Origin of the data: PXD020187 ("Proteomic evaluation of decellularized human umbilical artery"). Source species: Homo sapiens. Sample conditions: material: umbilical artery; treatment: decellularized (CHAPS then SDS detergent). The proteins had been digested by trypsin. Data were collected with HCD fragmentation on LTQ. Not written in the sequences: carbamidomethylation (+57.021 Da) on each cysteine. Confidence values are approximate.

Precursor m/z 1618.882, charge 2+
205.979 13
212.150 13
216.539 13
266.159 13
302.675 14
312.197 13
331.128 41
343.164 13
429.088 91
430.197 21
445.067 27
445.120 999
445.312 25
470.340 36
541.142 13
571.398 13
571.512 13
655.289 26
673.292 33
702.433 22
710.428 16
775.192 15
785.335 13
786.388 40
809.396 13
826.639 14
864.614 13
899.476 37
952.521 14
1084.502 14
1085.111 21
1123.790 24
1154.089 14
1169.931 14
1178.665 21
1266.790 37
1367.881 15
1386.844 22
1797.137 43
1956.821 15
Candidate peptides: {"SENVQDLLLLDVTPLSLGIETAGGVMTPLIK": 0.90}
Chemical formula: C144H246N34O47S
Calculated monoisotopic mass: 3235.7625 Da
Bond coverage: 9 of 30
From protein: Heat shock-related 70 kDa protein 2 (HSPA2, P54652)
Position in protein: 388-418
Residues the ladder does not order: S1-N3, Q5-D6, L9-L17, G18-V25, P28-K31
Labelled peaks:
mz,ion
331.128,b3
786.388,b7
899.476,b8
470.340,y4
673.292,b6
655.289,b6-H2O
702.433,y6
1386.844,y14
430.197,b4
571.398,y5